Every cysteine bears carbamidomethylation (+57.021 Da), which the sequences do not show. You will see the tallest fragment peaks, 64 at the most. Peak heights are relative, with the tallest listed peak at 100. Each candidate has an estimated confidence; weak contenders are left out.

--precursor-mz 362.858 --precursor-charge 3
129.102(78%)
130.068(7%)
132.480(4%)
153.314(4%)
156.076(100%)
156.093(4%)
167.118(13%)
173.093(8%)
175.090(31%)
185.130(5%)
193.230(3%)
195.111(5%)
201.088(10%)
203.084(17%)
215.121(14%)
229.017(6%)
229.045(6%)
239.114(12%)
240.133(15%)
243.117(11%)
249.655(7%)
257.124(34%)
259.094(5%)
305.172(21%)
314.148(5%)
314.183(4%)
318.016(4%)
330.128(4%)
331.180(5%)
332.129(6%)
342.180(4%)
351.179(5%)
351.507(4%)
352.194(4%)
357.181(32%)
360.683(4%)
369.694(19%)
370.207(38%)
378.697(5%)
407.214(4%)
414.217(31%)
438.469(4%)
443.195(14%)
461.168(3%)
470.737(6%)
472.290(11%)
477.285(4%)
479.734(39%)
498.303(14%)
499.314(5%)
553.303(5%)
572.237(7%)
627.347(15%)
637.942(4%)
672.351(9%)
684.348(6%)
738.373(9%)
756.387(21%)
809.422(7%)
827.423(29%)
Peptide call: KMAEEKLTH - confident, 99%
PTMs: none
Cleavages seen: 8 of 8
Source protein: Stathmin (STMN1, P16949)
Residues: 95-103
Species: Homo sapiens
Stretches of unproven order: none
Explained peaks:
129.102(78%) <n/a>
130.068(7%) <n/a>
132.480(4%) <n/a>
153.314(4%) <n/a>
156.076(100%) <y1>
156.093(4%) <n/a>
167.118(13%) <n/a>
173.093(8%) <internal AE-28>
175.090(31%) <internal MA-28>
185.130(5%) <n/a>
193.230(3%) <n/a>
195.111(5%) <n/a>
201.088(10%) <internal AE>
203.084(17%) <internal MA>
215.121(14%) <n/a>
229.017(6%) <n/a>
229.045(6%) <n/a>
239.114(12%) <y2-18>
240.133(15%) <n/a>
243.117(11%) <b2-17>
249.655(7%) <y4^2+>
257.124(34%) <y2>
259.094(5%) <internal EE>
305.172(21%) <y5-18^2+>
314.148(5%) <n/a>
314.183(4%) <n/a>
318.016(4%) <n/a>
330.128(4%) <internal AEE>
331.180(5%) <b3>
332.129(6%) <internal MAE>
342.180(4%) <n/a>
351.179(5%) <n/a>
351.507(4%) <n/a>
352.194(4%) <y3-18>
357.181(32%) <p-17^3+>
360.683(4%) <n/a>
369.694(19%) <y6-18^2+>
370.207(38%) <y3>
378.697(5%) <y6^2+>
407.214(4%) <b7-17^2+>
414.217(31%) <y7^2+>
438.469(4%) <n/a>
443.195(14%) <b4-17>
461.168(3%) <internal MAEE>
470.737(6%) <n/a>
472.290(11%) <n/a>
477.285(4%) <n/a>
479.734(39%) <y8^2+>
498.303(14%) <y4>
499.314(5%) <n/a>
553.303(5%) <n/a>
572.237(7%) <b5-17>
627.347(15%) <y5>
637.942(4%) <n/a>
672.351(9%) <n/a>
684.348(6%) <n/a>
738.373(9%) <y6-18>
756.387(21%) <y6>
809.422(7%) <n/a>
827.423(29%) <y7>

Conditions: The sample was taken from Homo sapiens. 1% sarkosyl extraction of frontal cortex, 100,000g pellet, trypsin or Lys-N digestion, stable isotope labelled standards, label-free LC-MS/MS on Orbitrap. The sample: material: frontal cortex; clinical group: Alzheimer's disease. Proteolytic enzyme: Lys-N. How were the spectra acquired? On Orbitrap Eclipse, using HCD.